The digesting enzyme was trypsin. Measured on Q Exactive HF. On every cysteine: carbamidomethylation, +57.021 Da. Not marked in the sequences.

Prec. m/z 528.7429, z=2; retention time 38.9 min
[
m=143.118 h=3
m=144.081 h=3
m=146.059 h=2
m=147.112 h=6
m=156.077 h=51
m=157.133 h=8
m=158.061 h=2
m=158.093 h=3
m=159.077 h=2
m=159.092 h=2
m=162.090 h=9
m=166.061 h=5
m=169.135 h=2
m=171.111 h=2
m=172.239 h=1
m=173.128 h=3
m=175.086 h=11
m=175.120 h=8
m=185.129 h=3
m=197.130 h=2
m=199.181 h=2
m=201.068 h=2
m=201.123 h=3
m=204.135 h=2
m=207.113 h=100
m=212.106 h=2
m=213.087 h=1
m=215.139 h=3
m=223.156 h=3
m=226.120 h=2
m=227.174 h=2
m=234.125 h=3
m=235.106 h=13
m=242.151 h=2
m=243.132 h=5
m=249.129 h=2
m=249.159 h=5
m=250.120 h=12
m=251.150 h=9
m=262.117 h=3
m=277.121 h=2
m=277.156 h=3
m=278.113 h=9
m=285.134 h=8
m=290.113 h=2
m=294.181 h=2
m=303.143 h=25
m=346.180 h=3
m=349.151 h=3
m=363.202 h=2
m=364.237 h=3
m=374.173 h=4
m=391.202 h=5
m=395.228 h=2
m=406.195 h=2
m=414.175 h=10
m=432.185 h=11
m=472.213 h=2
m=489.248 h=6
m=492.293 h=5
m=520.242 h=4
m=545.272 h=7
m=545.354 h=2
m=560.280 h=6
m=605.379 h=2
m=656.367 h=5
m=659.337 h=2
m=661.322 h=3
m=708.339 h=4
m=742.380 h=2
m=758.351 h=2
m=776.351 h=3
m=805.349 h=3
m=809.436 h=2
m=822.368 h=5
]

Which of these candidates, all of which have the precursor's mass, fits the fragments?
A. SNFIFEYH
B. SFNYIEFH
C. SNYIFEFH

Candidate B, SFNYIEFH. Matched fragment ions of the b and y series: 3 for A, 8 for B and 3 for C.

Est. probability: 0.99
Fragment assignments:
156.077 y1
207.113 a2
215.139 int(IE-CO)
234.125 int(FN-CO)
235.106 b2
243.132 int(IE)
249.159 int(YI-CO)
250.120 int(NY-CO)
262.117 int(FN)
277.156 int(YI)
278.113 int(NY)
285.134 y2-H2O
303.143 y2
349.151 b3
406.195 int(YIE)
414.175 y3-H2O
432.185 y3
520.242 int(NYIE)
545.272 y4
708.339 y5
805.349 y6-NH3
822.368 y6